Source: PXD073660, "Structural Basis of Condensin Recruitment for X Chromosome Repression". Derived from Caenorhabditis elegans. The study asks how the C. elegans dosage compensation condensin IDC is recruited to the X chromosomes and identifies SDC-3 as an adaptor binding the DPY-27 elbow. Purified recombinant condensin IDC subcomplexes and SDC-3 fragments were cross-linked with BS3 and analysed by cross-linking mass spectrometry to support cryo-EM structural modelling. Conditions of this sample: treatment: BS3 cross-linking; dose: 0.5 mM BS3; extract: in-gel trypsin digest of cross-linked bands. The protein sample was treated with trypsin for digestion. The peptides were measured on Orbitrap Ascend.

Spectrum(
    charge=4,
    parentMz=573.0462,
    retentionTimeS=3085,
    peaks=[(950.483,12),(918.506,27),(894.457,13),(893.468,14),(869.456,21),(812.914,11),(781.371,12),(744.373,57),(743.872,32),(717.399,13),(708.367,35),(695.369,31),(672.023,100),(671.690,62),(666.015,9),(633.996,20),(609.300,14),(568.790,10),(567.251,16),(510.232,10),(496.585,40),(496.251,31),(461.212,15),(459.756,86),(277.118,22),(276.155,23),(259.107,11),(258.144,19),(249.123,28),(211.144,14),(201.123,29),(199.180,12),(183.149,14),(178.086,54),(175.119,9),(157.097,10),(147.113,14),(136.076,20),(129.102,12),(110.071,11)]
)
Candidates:
- [Acetyl]-YALNYQRPPLHIDKFDEK, probability 0.35
Precursor neutral mass: 2288.156 Da
Peak assignments: H immonium (110.07), y1-H2O (129.10), Y immonium (136.08), y1 (147.11), a1 (178.09), internal-PL-CO (183.15), internal-PL (211.14), a2 (249.12), y2-H2O (258.14), b2-H2O (259.11), y2 (276.16), b2 (277.12), parent-NH3^4 (568.79), y15^3 (634.00), y16^3 (671.69), y16^3 iso1 (672.02), y17^3 (695.37), y6 (781.37), y14^2 (893.47), y7 (894.46), y15^2 (950.48)